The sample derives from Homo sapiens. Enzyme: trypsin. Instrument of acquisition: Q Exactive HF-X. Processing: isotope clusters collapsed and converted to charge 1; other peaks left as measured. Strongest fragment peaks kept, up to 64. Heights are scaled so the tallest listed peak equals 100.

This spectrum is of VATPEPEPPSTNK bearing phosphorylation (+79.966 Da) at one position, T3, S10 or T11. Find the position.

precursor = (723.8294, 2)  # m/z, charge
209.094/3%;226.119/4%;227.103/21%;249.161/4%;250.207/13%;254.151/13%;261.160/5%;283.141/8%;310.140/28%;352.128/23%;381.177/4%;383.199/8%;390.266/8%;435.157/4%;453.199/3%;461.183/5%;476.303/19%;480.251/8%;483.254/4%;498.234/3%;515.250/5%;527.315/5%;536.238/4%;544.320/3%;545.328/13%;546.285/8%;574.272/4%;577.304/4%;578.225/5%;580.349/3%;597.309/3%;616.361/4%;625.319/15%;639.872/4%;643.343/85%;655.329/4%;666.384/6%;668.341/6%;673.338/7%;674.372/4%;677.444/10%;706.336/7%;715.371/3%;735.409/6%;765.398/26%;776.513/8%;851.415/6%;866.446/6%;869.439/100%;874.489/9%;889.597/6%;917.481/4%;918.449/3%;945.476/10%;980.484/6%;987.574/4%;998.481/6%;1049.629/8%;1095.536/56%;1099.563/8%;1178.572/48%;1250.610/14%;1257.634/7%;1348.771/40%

Ion(s) y6 at 643.343, y8 at 869.439 and y10 at 1095.536: match for T3, no match for S10. On the basis of y6 at 643.343, y8 at 869.439 and y10 at 1095.536, the site that fits is T3, not T11. Modified at T3: VAT[+79.9663]PEPEPPSTNK.

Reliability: 99%
Fragment ions: internal-PE-H2O (209.094), internal-PE (227.103), b3-H3PO4 (254.151), y2 (261.160), b3 (352.128), internal-PEPE (453.199), b5-H3PO4 (480.251), y5 (546.285), b6-H3PO4 (577.304), b5 (578.225), y6 (643.343), b7-H3PO4 (706.336), y8 (869.439), y9 (998.481), y10 (1095.536), y11-H3PO4 (1178.572)